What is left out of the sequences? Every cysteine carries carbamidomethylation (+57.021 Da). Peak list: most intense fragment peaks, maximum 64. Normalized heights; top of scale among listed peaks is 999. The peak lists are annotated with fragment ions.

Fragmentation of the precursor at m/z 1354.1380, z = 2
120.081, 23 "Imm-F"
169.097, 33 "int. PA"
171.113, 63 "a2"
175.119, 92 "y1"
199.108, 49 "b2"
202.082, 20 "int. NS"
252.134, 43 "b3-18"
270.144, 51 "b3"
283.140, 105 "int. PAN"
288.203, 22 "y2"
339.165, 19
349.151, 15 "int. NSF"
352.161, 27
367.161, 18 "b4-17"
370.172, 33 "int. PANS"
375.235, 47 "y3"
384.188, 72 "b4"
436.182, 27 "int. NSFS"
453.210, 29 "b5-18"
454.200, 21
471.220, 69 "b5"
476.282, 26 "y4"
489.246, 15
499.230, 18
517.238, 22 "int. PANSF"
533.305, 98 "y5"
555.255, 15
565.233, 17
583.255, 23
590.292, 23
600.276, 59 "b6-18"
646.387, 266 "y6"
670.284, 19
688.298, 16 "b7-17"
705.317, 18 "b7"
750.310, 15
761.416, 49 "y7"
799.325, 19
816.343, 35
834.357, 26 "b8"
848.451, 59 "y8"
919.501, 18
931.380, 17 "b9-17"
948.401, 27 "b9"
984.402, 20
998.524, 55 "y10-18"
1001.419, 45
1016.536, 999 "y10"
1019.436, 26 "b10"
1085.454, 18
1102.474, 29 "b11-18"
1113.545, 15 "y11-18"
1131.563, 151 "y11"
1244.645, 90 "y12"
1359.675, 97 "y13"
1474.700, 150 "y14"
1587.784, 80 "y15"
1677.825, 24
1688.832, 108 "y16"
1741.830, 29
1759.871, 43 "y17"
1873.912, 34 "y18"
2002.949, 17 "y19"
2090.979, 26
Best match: TPANSFSENATIDDIDPASDLGTSIR
Est. probability: 0.99
Alternatives: n/a
Modifications: none | Elemental formula: C113H179N31O46 | Precursor error: -0.2 ppm | Intensity explained: 88% | Bond coverage: 22 of 25 | Taxon: Spodoptera frugiperda | Observed mass: 2706.261 Da

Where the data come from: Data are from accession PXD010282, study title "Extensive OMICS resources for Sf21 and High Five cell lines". Species in the dataset: Spodoptera frugiperda and Trichoplusia ni. The digest was prepared with trypsin. Fragments with a clear isotope pattern were recalculated as singly charged ions.